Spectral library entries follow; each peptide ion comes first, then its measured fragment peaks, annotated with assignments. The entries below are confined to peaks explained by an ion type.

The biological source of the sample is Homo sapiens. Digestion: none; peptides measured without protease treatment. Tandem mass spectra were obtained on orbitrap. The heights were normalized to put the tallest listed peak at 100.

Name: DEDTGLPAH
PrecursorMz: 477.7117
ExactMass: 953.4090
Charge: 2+
ions:
  141.103: 3.6  # int. PA-CO
  156.077: 100.0  # y1
  159.077: 2.1  # int. TG
  169.098: 4.3  # int. PA
  209.103: 2.4  # y2-H2O
  217.082: 83.7  # a2
  227.067: 4.0  # b2-H2O
  227.114: 20.3  # y2
  245.077: 30.8  # b2
  256.094: 10.2  # int. DTG-H2O
  274.104: 5.7  # int. DTG
  306.156: 4.9  # y3-H2O
  324.167: 97.9  # y3
  342.093: 2.6  # b3-H2O
  360.105: 7.3  # b3
  437.252: 6.1  # y4
  494.274: 10.9  # y5
  595.321: 7.1  # y6
  692.337: 2.3  # y7-H2O
  710.349: 8.6  # y7
Chance of being right: 99%

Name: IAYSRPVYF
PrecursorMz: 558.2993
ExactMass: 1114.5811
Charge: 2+
ions:
  86.097: 98.8  # immonium L/I
  120.081: 21.4  # immonium F
  136.076: 40.7  # immonium Y
  157.134: 35.4  # a2
  166.086: 16.2  # y1
  185.129: 23.3  # b2
  197.128: 4.9  # int. PV
  329.150: 11.3  # y2
  759.452: 9.6  # a7
  768.403: 24.7  # y6
  787.445: 19.0  # b7
  931.465: 100.0  # y7
  933.482: 6.6  # b8-NH3
  950.505: 10.7  # b8
  1002.504: 62.2  # y8
Chance of being right: 99%

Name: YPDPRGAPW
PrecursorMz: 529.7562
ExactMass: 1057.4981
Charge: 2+
ions:
  136.076: 78.6  # immonium Y
  159.092: 4.8  # immonium W
  302.151: 12.6  # y2
  382.221: 13.7  # int. PRGA
  594.301: 14.0  # int. PDPRGA
  683.364: 100.0  # y6
  798.391: 7.8  # y7
  895.444: 13.7  # y8
Chance of being right: 99%